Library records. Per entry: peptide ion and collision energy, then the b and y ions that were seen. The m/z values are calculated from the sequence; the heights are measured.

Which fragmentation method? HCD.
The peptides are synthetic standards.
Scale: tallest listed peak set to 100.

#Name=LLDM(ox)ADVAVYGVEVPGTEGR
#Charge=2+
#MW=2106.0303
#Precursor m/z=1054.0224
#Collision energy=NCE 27
• (175.119,2%) "y1"
• (232.140,5%) "y2"
• (342.202,4%) "b3"
• (361.183,3%) "y3"
• (489.238,5%) "b4"
• (519.252,3%) "y5"
• (560.275,5%) "b5"
• (616.305,100%) "y6"
• (675.302,12%) "b6"
• (715.373,19%) "y7"
• (774.370,15%) "b7"
• (844.416,24%) "y8"
• (845.407,21%) "b8"
• (943.484,9%) "y9"
• (944.476,17%) "b9"
• (1000.506,49%) "y10"
• (1107.539,7%) "b10"
• (1163.569,68%) "y11"
• (1164.561,17%) "b11"
• (1262.638,31%) "y12"
• (1263.629,11%) "b12"
• (1333.675,48%) "y13"
• (1392.672,5%) "b13"
• (1432.743,10%) "y14"
• (1491.740,5%) "b14"
• (1547.770,10%) "y15"
• (1618.807,5%) "y16"
//

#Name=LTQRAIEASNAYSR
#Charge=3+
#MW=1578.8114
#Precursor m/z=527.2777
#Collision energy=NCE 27
• (175.119,6%) "y1"
• (215.139,34%) "b2"
• (248.629,3%) "y4^2"
• (250.153,2%) "b4^2"
• (262.151,28%) "y2"
• (285.672,15%) "b5^2"
• (305.651,7%) "y5^2"
• (342.214,13%) "b6^2"
• (349.167,9%) "y6^2"
• (384.685,4%) "y7^2"
• (406.735,40%) "b7^2"
• (425.214,94%) "y3"
• (442.253,23%) "b8^2"
• (449.207,1%) "y8^2"
• (485.769,9%) "b9^2"
• (496.251,87%) "y4"
• (499.299,6%) "b4"
• (542.791,9%) "b10^2"
• (570.336,45%) "b5"
• (578.309,19%) "b11^2"
• (610.294,100%) "y5"
• (619.318,8%) "y11^2"
• (697.326,95%) "y6"
• (733.871,96%) "y13^2"
• (768.363,62%) "y7"
• (812.462,60%) "b7"
• (883.500,37%) "b8"
• (897.406,39%) "y8"
• (970.532,18%) "b9"
• (1010.490,3%) "y9"
• (1084.575,5%) "b10"
//

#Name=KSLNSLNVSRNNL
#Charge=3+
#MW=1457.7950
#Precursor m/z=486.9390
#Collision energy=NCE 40
• (132.102,54%) "y1"
• (216.134,10%) "b2"
• (246.145,2%) "y2"
• (322.192,2%) "b6^2"
• (329.218,10%) "b3"
• (443.261,10%) "b4"
• (508.778,5%) "y9^2"
• (516.289,15%) "y4"
• (530.293,41%) "b5"
• (603.321,100%) "y5"
• (607.336,5%) "b11^2"
• (643.377,12%) "b6"
• (702.389,37%) "y6"
• (757.420,10%) "b7"
• (816.432,44%) "y7"
//

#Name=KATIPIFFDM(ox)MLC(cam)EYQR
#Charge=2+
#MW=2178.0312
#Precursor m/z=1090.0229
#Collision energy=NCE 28
• (175.119,8%) "y1"
• (200.139,12%) "b2"
• (301.187,10%) "b3"
• (303.178,2%) "y2"
• (414.271,100%) "b4"
• (466.241,9%) "y3"
• (511.324,4%) "b5"
• (624.408,11%) "b6"
• (755.314,10%) "y5"
• (771.476,8%) "b7"
• (868.398,4%) "y6"
• (883.391,40%) "y13^2"
• (918.545,3%) "b8"
• (939.933,10%) "y14^2"
• (999.439,4%) "y7"
• (1033.572,14%) "b9"
• (1146.474,18%) "y8"
• (1261.501,10%) "y9"
• (1408.569,14%) "y10"
• (1555.638,12%) "y11"
• (1765.775,32%) "y13"
//

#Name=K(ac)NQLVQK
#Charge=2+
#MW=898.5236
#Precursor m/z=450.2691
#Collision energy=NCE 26
• (147.113,100%) "y1"
• (244.166,8%) "y4^2"
• (275.171,32%) "y2"
• (285.156,33%) "b2"
• (313.187,3%) "b5^2"
• (374.240,27%) "y3"
• (413.214,28%) "b3"
• (487.324,22%) "y4"
• (526.298,28%) "b4"
• (615.382,35%) "y5"
• (625.367,19%) "b5"
• (729.425,51%) "y6"
• (753.425,8%) "b6"
//